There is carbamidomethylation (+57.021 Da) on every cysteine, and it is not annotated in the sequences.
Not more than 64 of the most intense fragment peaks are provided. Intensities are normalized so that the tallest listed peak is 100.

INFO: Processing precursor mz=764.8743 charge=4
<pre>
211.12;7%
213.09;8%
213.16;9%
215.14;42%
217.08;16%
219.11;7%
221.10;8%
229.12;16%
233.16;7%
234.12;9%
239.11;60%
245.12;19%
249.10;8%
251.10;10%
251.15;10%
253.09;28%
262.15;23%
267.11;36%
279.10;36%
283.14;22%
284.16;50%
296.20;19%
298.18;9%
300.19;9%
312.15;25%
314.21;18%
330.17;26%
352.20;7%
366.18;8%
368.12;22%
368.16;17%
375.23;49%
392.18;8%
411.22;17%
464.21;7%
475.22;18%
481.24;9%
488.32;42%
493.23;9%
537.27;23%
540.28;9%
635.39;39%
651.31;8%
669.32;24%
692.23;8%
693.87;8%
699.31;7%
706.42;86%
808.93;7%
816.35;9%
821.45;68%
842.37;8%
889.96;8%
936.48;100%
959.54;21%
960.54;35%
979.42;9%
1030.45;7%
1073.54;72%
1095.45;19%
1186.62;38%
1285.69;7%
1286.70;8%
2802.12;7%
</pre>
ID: STLTHEM[Oxidation]YDGKYDITVLHDDAFIISR 0.99
Elemental formula: C135H206N34O45S | Theoretical neutral mass: 3055.4597 Da | Matched intensity: 83% | Bonds covered: 15 of 25 | Observed mass: 3055.468 Da | Order not shown by the fragments: S1-H5, D9-I14, S25-R26
Fragment annotation: {"211.12": "int. TH-CO", "213.16": "int. VL", "215.14": "int. TL", "219.11": "int. AF", "221.10": "int. TH-H2O", "229.12": "int. DI", "239.11": "int. TH", "245.12": "y2-NH3+", "249.10": "int. HE-H2O", "251.10": "int. YD-CO", "251.15": "int. LH", "253.09": "int. HD", "262.15": "y2+", "267.11": "int. HE", "279.10": "int. YD", "284.16": "b3-H2O+", "296.20": "int. ITV-H2O", "312.15": "int. DIT-H2O", "314.21": "int. ITV", "330.17": "int. DIT", "352.20": "int. LTH", "366.18": "int. LHD", "368.12": "int. HDD", "368.16": "int. THE", "375.23": "y3+", "392.18": "int. YDI", "464.21": "int. YDGK", "481.24": "int. LTHE", "488.32": "y4+", "493.23": "int. YDIT", "537.27": "y9++", "540.28": "b5+", "635.39": "y5+", "651.31": "b6-H2O+", "669.32": "b6+", "693.87": "y12++", "706.42": "y6+", "816.35": "b7+", "821.45": "y7+", "936.48": "y8+", "979.42": "b8+", "1030.45": "b9-CH4SO+", "1073.54": "y9+", "1186.62": "y10+", "1285.69": "y11+", "1286.70": "y11+ 13C"}

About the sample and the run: Protein cleavage by trypsin. How were the spectra acquired? On Q Exactive, using HCD.